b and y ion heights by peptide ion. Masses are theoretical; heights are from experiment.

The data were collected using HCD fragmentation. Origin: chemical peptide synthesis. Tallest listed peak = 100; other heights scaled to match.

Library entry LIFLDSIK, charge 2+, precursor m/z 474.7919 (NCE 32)
<pre>
mz=147.113 int=6.0 y1,
mz=227.175 int=24.2 b2,
mz=260.197 int=6.6 y2,
mz=347.229 int=11.5 y3,
mz=361.708 int=1.7 y6++,
mz=374.244 int=1.9 b3,
mz=462.256 int=14.9 y4,
mz=575.340 int=15.1 y5,
mz=689.387 int=0.3 b6,
mz=722.408 int=100.0 y6,
mz=835.492 int=12.6 y7
</pre>

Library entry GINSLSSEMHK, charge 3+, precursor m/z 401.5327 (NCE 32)
<pre>
mz=147.113 int=9.1 y1,
mz=171.113 int=22.5 b2,
mz=208.110 int=1.0 y3++,
mz=284.172 int=39.9 y2,
mz=359.663 int=8.9 y6++,
mz=415.212 int=19.5 y3,
mz=459.721 int=3.3 y8++,
mz=516.743 int=2.2 y9++,
mz=631.287 int=30.2 y5,
mz=718.319 int=100.0 y6,
mz=831.403 int=29.3 y7,
mz=918.435 int=6.2 y8,
mz=919.419 int=5.7 b9
</pre>

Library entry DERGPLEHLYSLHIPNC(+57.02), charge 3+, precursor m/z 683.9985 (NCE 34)
<pre>
mz=179.048 int=19.7 y1,
mz=245.077 int=0.8 b2,
mz=278.130 int=0.6 b5++,
mz=293.091 int=26.0 y2,
mz=390.144 int=100.0 y3,
mz=399.193 int=0.8 b7++,
mz=401.178 int=2.3 b3,
mz=458.199 int=1.8 b4,
mz=467.723 int=50.4 b8++,
mz=503.228 int=6.2 y4,
mz=524.265 int=24.8 b9++,
mz=605.796 int=16.9 b10++,
mz=627.308 int=1.3 y10++,
mz=649.312 int=24.8 b11++,
mz=668.336 int=5.4 b6,
mz=705.854 int=11.1 b12++,
mz=774.384 int=29.3 b13++,
mz=797.379 int=23.5 b7,
mz=830.926 int=6.0 b14++,
mz=840.403 int=1.2 y7,
mz=934.438 int=6.0 b8,
mz=936.474 int=1.3 b16++,
mz=1003.467 int=2.4 y8,
mz=1047.522 int=1.9 b9,
mz=1116.551 int=0.9 y9,
mz=1210.585 int=1.3 b10,
mz=1297.617 int=0.8 b11,
mz=1410.701 int=3.1 b12
</pre>

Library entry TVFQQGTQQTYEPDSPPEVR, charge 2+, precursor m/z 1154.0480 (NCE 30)
<pre>
mz=175.119 int=13.4 y1,
mz=201.123 int=11.7 b2,
mz=274.187 int=11.2 y2,
mz=348.192 int=6.6 b3,
mz=476.250 int=5.6 b4,
mz=500.283 int=7.0 y4,
mz=597.336 int=60.6 y5,
mz=604.309 int=6.8 b5,
mz=661.330 int=10.2 b6,
mz=684.367 int=54.4 y6,
mz=896.447 int=100.0 y8,
mz=1025.490 int=19.6 y9,
mz=1188.553 int=15.8 y10,
mz=1289.601 int=17.3 y11,
mz=1417.659 int=11.8 y12,
mz=1545.718 int=6.5 y13,
mz=1703.787 int=18.0 y15
</pre>

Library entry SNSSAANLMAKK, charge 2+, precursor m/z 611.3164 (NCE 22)
<pre>
mz=147.113 int=40.6 y1,
mz=202.082 int=76.9 b2,
mz=289.114 int=40.5 b3,
mz=346.245 int=22.2 y3,
mz=447.183 int=17.3 b5,
mz=477.285 int=22.5 y4,
mz=510.779 int=100.0 y10++,
mz=567.800 int=22.7 y11++,
mz=704.412 int=37.4 y6,
mz=745.348 int=17.0 b8,
mz=775.449 int=47.4 y7,
mz=846.487 int=50.4 y8,
mz=933.519 int=56.5 y9,
mz=1020.551 int=74.4 y10
</pre>

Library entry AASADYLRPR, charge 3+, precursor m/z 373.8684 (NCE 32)
<pre>
mz=143.081 int=20.1 b2,
mz=175.119 int=12.3 y1,
mz=214.640 int=1.2 y3++,
mz=230.114 int=1.1 b3,
mz=271.182 int=3.2 y4++,
mz=272.172 int=19.8 y2,
mz=352.714 int=77.2 y5++,
mz=410.227 int=15.3 y6++,
mz=428.273 int=3.2 y3,
mz=445.746 int=21.2 y7++,
mz=489.262 int=100.0 y8++,
mz=524.780 int=30.2 y9++,
mz=541.357 int=4.2 y4,
mz=704.420 int=3.0 y5,
mz=819.447 int=3.3 y6,
mz=890.484 int=0.7 y7,
mz=977.516 int=0.2 y8
</pre>

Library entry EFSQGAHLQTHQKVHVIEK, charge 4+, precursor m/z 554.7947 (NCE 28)
<pre>
mz=147.113 int=8.6 y1,
mz=276.155 int=4.9 y2,
mz=277.118 int=4.7 b2,
mz=389.239 int=3.2 y3,
mz=426.769 int=1.2 y7++,
mz=487.284 int=3.1 y12+++,
mz=488.308 int=2.6 y4,
mz=490.798 int=3.3 y8++,
mz=532.970 int=15.8 y13+++,
mz=556.650 int=10.0 y14+++,
mz=559.327 int=4.1 y9++,
mz=575.657 int=91.1 y15+++,
mz=609.851 int=3.9 y10++,
mz=618.343 int=16.0 y16+++,
mz=625.367 int=3.3 y5,
mz=647.354 int=100.0 y17+++,
mz=673.881 int=3.6 y11++,
mz=690.689 int=4.9 b18+++,
mz=696.376 int=6.2 y18+++,
mz=724.435 int=3.4 y6,
mz=730.423 int=8.9 y12++,
mz=757.326 int=1.6 b7,
mz=798.952 int=6.7 y13++,
mz=852.530 int=2.4 y7,
mz=862.981 int=9.2 y15++
</pre>

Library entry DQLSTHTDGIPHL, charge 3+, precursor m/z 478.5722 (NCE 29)
<pre>
mz=132.102 int=60.8 y1,
mz=244.093 int=78.6 b2,
mz=269.161 int=19.3 y2,
mz=366.214 int=86.6 y3,
mz=445.230 int=44.3 y8++,
mz=495.754 int=32.3 y9++,
mz=536.319 int=10.2 y5,
mz=539.270 int=100.0 y10++,
mz=595.812 int=99.6 y11++,
mz=651.346 int=28.1 y6,
mz=752.394 int=20.0 y7
</pre>

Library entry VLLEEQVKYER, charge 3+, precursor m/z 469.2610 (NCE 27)
<pre>
mz=175.119 int=4.0 y1,
mz=213.160 int=12.2 b2,
mz=298.164 int=0.2 y4++,
mz=304.162 int=1.2 y2,
mz=326.244 int=0.5 b3,
mz=347.698 int=0.2 y5++,
mz=411.727 int=1.5 y6++,
mz=455.286 int=0.1 b4,
mz=467.225 int=7.8 y3,
mz=476.248 int=10.8 y7++,
mz=540.770 int=18.9 y8++,
mz=595.320 int=7.8 y4,
mz=597.312 int=100.0 y9++,
mz=653.854 int=27.9 y10++,
mz=694.388 int=4.4 y5,
mz=712.388 int=0.3 b6,
mz=822.447 int=2.8 y6,
mz=951.489 int=4.0 y7,
mz=1080.532 int=1.8 y8
</pre>

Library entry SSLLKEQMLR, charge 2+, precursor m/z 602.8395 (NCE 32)
<pre>
mz=175.071 int=10.9 b2,
mz=175.119 int=24.7 y1,
mz=288.155 int=43.4 b3,
mz=288.203 int=6.1 y2,
mz=401.239 int=7.9 b4,
mz=402.723 int=20.6 y6++,
mz=419.243 int=4.6 y3,
mz=459.265 int=22.5 y7++,
mz=515.807 int=30.2 y8++,
mz=547.302 int=24.9 y4,
mz=559.324 int=19.8 y9++,
mz=658.377 int=5.8 b6,
mz=676.345 int=82.7 y5,
mz=804.440 int=100.0 y6,
mz=917.524 int=49.2 y7,
mz=1030.608 int=13.6 y8
</pre>

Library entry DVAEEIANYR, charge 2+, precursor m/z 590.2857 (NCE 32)
<pre>
mz=175.119 int=8.1 y1,
mz=215.103 int=63.2 b2,
mz=286.140 int=22.1 b3,
mz=318.677 int=1.0 y5++,
mz=338.182 int=8.4 y2,
mz=383.198 int=0.3 y6++,
mz=415.182 int=8.2 b4,
mz=452.225 int=17.7 y3,
mz=483.238 int=0.5 y8++,
mz=523.262 int=65.5 y4,
mz=544.225 int=6.1 b5,
mz=636.346 int=58.3 y5,
mz=657.309 int=0.9 b6,
mz=728.346 int=0.3 b7,
mz=765.389 int=77.7 y6,
mz=894.432 int=58.3 y7,
mz=965.469 int=100.0 y8
</pre>